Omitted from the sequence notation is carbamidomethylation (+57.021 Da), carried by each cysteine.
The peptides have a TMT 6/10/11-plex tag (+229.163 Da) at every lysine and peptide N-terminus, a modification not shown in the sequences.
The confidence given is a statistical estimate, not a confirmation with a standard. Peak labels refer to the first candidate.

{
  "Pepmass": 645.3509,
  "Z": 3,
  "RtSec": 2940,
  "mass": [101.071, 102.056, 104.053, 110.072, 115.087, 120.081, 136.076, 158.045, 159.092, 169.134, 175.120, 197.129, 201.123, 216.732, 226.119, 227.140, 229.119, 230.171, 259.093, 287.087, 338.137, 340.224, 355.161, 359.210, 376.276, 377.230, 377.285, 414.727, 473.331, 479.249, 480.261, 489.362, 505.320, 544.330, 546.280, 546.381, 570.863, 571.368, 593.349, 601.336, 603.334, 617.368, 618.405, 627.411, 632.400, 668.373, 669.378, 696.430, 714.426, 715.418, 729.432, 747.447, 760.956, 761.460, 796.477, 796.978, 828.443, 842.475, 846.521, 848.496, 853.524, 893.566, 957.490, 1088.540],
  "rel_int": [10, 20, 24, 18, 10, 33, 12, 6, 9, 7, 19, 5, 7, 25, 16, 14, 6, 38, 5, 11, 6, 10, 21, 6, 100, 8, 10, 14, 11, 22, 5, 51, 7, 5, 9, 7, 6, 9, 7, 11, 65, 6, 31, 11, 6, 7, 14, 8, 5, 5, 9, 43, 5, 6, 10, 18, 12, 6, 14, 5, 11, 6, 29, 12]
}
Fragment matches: 101.071: imm(Q), 102.056: imm(E), 104.053: imm(M), 120.081: imm(F), 201.123: VE-CO internal, 226.119: PQ internal, 229.119: VE internal, 230.171: tag ion, 259.093: EE internal, 355.161: EPQ internal, 376.276: y1, 489.362: y2, 603.334: b3, 618.405: y3, 729.432: y4-H2O, 747.447: y4, 828.443: b5, 846.521: y5, 957.490: b6, 1088.540: b7
Candidate: FPEPQEMVEELK, probability 99%
Mods: only the fixed ones
Theoretical neutral mass: 1933.0272 Da
Error: +1.9 ppm
Matched intensity: 56%
Cleavages seen: 8 of 11
Protein match: Selenoprotein H (Selenoh, A0A0G2K8K5)

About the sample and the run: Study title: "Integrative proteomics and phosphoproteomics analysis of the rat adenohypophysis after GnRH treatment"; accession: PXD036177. The material is from Rattus norvegicus. The enzyme used for digestion was trypsin. Run on Q Exactive HF, fragmented with HCD.